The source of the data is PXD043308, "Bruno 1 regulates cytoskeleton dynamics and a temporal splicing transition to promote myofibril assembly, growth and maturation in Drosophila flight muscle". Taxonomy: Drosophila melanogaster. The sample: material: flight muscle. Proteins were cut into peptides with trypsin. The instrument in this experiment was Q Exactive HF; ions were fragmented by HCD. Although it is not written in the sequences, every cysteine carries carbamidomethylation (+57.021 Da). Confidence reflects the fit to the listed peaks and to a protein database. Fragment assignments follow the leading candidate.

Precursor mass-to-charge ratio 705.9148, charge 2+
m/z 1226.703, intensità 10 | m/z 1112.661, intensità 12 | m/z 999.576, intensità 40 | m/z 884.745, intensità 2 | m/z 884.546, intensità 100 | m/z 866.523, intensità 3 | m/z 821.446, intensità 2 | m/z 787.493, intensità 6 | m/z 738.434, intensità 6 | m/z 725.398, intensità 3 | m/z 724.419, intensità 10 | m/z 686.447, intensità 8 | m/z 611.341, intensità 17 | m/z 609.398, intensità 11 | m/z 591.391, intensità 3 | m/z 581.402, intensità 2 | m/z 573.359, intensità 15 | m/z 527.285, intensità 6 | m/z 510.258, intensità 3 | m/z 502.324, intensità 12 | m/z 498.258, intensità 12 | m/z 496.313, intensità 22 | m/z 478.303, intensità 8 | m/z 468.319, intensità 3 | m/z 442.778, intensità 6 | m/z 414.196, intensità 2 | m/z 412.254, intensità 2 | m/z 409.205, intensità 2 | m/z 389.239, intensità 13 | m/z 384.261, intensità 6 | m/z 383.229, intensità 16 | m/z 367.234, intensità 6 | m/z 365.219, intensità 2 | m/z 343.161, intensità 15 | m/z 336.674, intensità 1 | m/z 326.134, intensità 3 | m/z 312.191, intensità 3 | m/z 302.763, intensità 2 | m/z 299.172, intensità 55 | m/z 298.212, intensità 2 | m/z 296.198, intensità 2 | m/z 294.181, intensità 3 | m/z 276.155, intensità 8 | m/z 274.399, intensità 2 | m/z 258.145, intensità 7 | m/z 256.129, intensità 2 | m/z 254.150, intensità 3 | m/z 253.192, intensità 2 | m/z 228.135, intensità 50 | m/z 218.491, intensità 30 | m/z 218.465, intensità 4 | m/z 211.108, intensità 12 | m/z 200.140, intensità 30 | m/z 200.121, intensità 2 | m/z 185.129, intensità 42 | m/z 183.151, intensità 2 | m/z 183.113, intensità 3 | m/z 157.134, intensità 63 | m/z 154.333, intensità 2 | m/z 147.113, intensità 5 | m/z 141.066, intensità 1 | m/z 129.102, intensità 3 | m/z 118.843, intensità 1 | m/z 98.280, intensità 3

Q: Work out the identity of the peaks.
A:
* 147.113 = y1 +K
* 276.155 = y2 +E
* 389.239 = y3 +I
* 502.324 = y4 +L
* 573.359 = y5 +A
* 686.447 = y6 +L
* 787.493 = y7 +T
* 884.546 = y8 +P
* 442.778 = y8²⁺
* 999.576 = y9 +N[Deamidated]
* 1112.661 = y10 +L
* 1226.703 = y11 +N
* 185.129 = b2 +AL
* 299.172 = b3 +N
* 412.254 = b4 +L
* 527.285 = b5 +N[Deamidated]
* 129.102 = y1-H2O
* 258.145 = y2-H2O
* 510.258 = b5-NH3
* 821.446 = b8-NH3
* 157.134 = a2
* 384.261 = a4
* 200.140 = internal-LN-CO
* 228.135 = internal-LN
* 294.181 = internal-PTL-H2O
* 298.212 = internal-LAL
* 312.191 = internal-PTL
* 343.161 = internal-NLN[Deamidated]
* 383.229 = internal-PTLA
* 496.313 = internal-PTLAL
* 609.398 = internal-PTLALI

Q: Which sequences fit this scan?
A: ALNLN[Deamidated]PTLALIEK 0.99

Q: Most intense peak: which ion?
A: m/z 884.546 = y8; the last 8 residues (PTLALIEK), charge 1+.

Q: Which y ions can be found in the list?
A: y1, y2, y3, y4, y5, y6, y7, y8, y9, y10 and y11.

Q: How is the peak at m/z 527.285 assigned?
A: The ion b5 accounts for m/z 527.285: the first 5 residues (ALNLN), charge 1+.

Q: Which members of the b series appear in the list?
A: b2, b3, b4 and b5.